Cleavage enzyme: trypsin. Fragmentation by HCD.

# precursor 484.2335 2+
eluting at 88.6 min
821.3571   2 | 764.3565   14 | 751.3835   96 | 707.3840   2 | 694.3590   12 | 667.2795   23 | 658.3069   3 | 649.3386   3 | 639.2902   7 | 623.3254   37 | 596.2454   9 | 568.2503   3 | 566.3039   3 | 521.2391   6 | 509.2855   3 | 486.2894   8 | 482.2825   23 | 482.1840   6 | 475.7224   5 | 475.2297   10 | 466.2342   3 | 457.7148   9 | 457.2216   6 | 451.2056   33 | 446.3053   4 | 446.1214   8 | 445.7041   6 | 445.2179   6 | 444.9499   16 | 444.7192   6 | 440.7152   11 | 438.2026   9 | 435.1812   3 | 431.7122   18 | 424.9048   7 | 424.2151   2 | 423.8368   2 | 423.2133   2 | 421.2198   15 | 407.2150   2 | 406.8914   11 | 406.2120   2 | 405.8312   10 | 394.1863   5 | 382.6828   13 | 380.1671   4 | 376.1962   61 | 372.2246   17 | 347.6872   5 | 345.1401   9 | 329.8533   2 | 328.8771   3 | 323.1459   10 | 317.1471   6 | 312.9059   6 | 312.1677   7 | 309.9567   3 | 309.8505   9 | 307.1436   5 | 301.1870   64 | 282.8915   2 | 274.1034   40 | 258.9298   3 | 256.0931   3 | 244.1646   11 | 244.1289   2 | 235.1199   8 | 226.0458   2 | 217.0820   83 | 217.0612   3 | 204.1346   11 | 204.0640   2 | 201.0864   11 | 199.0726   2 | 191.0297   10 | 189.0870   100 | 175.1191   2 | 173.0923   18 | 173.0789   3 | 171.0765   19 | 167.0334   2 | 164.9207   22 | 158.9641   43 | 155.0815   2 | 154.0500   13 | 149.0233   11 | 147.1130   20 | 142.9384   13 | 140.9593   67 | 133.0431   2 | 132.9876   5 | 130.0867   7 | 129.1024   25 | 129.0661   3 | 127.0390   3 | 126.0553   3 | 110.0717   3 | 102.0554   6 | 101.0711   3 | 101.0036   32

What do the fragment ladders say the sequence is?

Precursor neutral mass is 966.452 Da (m/z 484.2335, charge state 2+).

For the y series, read from the C-terminus and start from water plus a proton (19.018):
y1 147.1130: +128.0952 = K
y2 204.1346: +57.0216 = G
y3 301.1870: +97.0524 = P
y4 372.2246: +71.0376 = A
y5 509.2855: +137.0609 = H
y6 566.3039: +57.0184 = G
y7 623.3254: +57.0215 = G
y8 694.3590: +71.0336 = A
y9 751.3835: +57.0245 = G
The gap from the last y ion to the whole peptide (MH+) is 216.08, which corresponds to a gap (could be D + T, or E + S, in either order)

From the N-terminus, the b series, with one proton (1.007) as its origin:
b2 217.0820: +216.0747 = a gap (could be D + T, or E + S, in either order)
b3 274.1034: +57.0214 = G
b4 345.1401: +71.0367 = A
b 596.2454: +251.1053 = a gap (could be H + N, in either order)
b 667.2795: +71.0341 = A
b 821.3571: +154.0776 = a gap (could be G + P, in either order)
Between the last b ion and the whole peptide (MH+ - H2O): 128.09 = K

Putting the steps together: <gap 216.0747>GAGGHAPGK. This is not a full sequence.

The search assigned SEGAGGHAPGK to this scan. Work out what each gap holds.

216.0747 Da is SE, whose residues add up to 216.075.
Calculated mass 966.452 Da; observed 966.452 Da.

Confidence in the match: secure
Peak labels: 101.0711 is internal GA-28, 102.0554 is imm E, 110.0717 is imm H, 129.0661 is internal GA, 129.1024 is y1-18, 130.0867 is y1-17, 147.1130 is y1, 155.0815 is internal PG, 189.0870 is a2, 199.0726 is b2-18, 204.1346 is y2, 217.0820 is b2, 256.0931 is b3-18, 274.1034 is b3, 301.1870 is y3, 312.1677 is y7^2, 317.1471 is a4, 323.1459 is internal AGGH, 345.1401 is b4, 347.6872 is y8^2, 372.2246 is y4, 376.1962 is y9^2, 431.7122 is y10-18^2, 440.7152 is y10^2, 475.2297 is p-18^2, 475.7224 is p-17^2, 509.2855 is y5, 566.3039 is y6, 568.2503 is a7, 596.2454 is b7, 623.3254 is y7, 667.2795 is b8, 694.3590 is y8, 751.3835 is y9, 821.3571 is b10